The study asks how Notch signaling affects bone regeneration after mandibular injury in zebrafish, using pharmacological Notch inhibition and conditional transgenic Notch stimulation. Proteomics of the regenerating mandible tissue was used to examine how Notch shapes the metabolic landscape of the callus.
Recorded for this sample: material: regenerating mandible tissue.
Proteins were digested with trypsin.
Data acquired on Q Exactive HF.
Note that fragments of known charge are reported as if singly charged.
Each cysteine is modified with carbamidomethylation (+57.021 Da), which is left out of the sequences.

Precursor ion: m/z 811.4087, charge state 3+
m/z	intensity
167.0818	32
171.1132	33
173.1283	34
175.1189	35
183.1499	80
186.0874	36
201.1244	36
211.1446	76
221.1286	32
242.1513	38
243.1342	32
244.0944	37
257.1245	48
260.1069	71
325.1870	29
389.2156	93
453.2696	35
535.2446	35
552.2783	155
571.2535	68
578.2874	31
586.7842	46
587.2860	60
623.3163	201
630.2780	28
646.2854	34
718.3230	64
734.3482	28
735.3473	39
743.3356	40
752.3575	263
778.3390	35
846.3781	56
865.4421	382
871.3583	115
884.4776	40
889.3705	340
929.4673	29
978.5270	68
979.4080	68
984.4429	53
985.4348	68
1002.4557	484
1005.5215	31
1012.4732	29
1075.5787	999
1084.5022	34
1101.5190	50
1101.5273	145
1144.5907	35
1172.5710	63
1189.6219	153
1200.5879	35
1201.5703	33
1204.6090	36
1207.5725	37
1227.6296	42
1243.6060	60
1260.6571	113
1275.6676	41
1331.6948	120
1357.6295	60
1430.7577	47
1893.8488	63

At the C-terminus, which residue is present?
Lysine, K.

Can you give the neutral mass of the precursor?
By the relation M = (m/z − 1.00728) × 3, M is 2431.204 Da.

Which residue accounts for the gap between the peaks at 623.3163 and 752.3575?
A gap of 129.0412 fits glutamate (E), residue mass 129.0426.

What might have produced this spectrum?
MQGSLEDQIVAANPLLEAYGNAK
Probability correct: 99%

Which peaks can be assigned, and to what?
- y10, 1075.5787
- b9, 1002.4557
- y8, 865.4421
- b8, 889.3705
- y7, 752.3575
- y6, 623.3163
- y5, 552.2783
- y11, 1189.6219
- b10, 1101.5273
- y13, 1331.6948
- b8-H2O, 871.3583
- y12, 1260.6571
- y4, 389.2156
- int(PL-CO), 183.1499
- int(PL), 211.1446
- b2, 260.1069
- b9-NH3, 985.4348
- y9, 978.5270
- b11, 1172.5710
- b13, 1357.6295
- b12, 1243.6060
- b9-H2O, 984.4429
- int(AAN), 257.1245
- y14, 1430.7577
- int(QI), 242.1513
- int(DQ), 244.0944
- y2-NH3, 201.1244
- int(QG), 186.0874
- int(PLLE), 453.2696
- b6, 646.2854
- b10-NH3, 1084.5022
- int(VA), 171.1132
- int(LE), 243.1342
- int(NPL), 325.1870
- y7-H2O, 734.3482

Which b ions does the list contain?
b2, b6, b8, b9, b10, b11, b12 and b13.

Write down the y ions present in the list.
y4, y5, y6, y7, y8, y9, y10, y11, y12, y13 and y14.

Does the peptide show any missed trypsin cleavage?
There are none.